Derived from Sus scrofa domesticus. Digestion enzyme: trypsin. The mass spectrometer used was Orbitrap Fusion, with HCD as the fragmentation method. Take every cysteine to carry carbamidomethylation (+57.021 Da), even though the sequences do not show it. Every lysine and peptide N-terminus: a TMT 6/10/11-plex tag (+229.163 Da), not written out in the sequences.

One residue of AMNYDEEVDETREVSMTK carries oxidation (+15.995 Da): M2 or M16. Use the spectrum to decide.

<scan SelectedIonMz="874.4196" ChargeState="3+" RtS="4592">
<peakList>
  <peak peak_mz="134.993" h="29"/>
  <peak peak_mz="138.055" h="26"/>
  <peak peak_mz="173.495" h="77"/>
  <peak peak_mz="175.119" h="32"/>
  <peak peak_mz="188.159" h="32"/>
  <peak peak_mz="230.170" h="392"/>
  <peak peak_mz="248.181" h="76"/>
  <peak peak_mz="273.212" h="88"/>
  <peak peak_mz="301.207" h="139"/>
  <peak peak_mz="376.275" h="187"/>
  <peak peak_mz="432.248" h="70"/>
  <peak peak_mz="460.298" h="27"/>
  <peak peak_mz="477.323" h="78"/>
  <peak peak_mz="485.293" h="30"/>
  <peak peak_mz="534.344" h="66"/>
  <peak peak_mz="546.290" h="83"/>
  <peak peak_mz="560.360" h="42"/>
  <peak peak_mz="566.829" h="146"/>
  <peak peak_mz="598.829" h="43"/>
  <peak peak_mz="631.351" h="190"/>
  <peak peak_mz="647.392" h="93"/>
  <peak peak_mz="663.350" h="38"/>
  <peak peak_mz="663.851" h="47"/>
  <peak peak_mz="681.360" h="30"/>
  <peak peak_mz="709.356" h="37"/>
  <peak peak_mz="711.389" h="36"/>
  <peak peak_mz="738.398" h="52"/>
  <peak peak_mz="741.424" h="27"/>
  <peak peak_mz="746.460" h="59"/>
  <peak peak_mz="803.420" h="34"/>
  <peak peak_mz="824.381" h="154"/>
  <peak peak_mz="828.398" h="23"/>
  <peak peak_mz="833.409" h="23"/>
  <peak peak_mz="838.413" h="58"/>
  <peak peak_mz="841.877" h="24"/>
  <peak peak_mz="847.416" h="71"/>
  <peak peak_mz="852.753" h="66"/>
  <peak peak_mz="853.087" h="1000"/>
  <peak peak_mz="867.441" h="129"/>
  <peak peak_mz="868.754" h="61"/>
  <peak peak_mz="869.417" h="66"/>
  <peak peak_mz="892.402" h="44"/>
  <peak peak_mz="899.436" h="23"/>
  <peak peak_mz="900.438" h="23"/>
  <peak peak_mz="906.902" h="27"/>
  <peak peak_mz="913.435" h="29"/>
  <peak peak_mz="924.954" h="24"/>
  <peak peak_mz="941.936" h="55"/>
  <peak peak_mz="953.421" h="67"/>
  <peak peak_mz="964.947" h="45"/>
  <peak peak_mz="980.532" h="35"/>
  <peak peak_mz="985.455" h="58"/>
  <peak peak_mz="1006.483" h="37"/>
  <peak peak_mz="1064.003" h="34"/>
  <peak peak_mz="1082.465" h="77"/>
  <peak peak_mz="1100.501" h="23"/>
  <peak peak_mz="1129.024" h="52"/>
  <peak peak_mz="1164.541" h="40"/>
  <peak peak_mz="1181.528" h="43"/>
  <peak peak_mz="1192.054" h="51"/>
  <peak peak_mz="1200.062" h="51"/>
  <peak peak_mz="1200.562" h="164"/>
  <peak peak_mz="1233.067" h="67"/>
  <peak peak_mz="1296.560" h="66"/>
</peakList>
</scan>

The site that agrees with b3 at 546.290, b5 at 824.381 and b7 at 1082.465 is M16 and not M2. The modified site is M16, giving AMNYDEEVDETREVSM(ox)TK.

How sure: 99%
Peak assignments:
y1	376.275
y2	477.323
y4	711.389
y8++	598.829
y9++	663.350
y13++	899.436
b1	301.207
b2	432.248
b3	546.290
b4	709.356
b5	824.381
b6	953.421
b7	1082.465
b8	1181.528
b9	1296.560
b12++	841.877
y2-NH3	460.298
y3-CH4SO	560.360
y4-CH4SO	647.392
y5-CH4SO	746.460
y8-CH4SO++	566.829
y9-CH4SO++	631.351
y13-CH4SO++	867.441
a1	273.212
a4	681.360
p-CH4SO+++	853.087
cleaved tag	230.170
y9++ 13C	663.851